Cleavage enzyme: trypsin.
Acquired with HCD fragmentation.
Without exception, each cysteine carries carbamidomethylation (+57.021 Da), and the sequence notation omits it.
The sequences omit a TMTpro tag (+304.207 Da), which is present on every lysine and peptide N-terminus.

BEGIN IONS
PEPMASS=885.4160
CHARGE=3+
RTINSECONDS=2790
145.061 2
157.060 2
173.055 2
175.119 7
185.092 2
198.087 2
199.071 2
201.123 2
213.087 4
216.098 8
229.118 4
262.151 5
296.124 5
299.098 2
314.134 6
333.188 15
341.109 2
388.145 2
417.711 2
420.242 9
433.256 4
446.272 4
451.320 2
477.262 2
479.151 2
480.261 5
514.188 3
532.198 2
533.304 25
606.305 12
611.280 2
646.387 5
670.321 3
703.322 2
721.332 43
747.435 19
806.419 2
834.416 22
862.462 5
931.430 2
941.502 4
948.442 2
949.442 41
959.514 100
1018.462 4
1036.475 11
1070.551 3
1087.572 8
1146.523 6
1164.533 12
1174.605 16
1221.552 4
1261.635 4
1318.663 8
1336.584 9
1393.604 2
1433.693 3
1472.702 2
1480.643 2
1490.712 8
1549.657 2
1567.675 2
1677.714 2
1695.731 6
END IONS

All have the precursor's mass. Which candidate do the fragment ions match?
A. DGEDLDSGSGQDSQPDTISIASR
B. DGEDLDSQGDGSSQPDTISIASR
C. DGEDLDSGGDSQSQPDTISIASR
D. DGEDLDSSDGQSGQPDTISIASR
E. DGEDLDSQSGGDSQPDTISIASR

The answer is DGEDLDSQGDGSSQPDTISIASR, option B. Per candidate, the matched b and y ions number 22 for A, 30 for B, 22 for C, 20 for D and 24 for E.

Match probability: 99%
Peak labels: 959.514 (y9); 721.332 (b4); 949.442 (b6); 533.304 (y5); 834.416 (b5); 747.435 (y7); 1174.605 (y11); 333.188 (y3); 1164.533 (b8); 606.305 (b3); 1036.475 (b7); 420.242 (b1); 1336.584 (b10); 1318.663 (y13); 1087.572 (y10); 1490.712 (y15); 216.098 (internal SQ); 175.119 (y1); 314.134 (internal PDT); 1146.523 (b8-H2O); 1695.731 (b14); 296.124 (internal PDT-H2O); 862.462 (y8); 646.387 (y6); 262.151 (y2); 480.261 (y9^2+); 1221.552 (b9); 1018.462 (b7-H2O); 213.087 (internal PD); 941.502 (y9-H2O); 446.272 (y4); 1261.635 (y12); 229.118 (internal DL); 1433.693 (y14); 1070.551 (y10-NH3); 931.430 (b6-H2O); 477.262 (b2); 198.087 (internal SQ-H2O); 1393.604 (b11); 703.322 (b4-H2O); 1480.643 (b12); 173.055 (internal GD); 201.123 (internal IS); 1472.702 (y15-H2O); 1677.714 (b14-H2O); 388.145 (internal DSQG); 185.092 (internal PD-CO); 1567.675 (b13); 1549.657 (b13-H2O); 806.419 (a5); 145.061 (internal GS)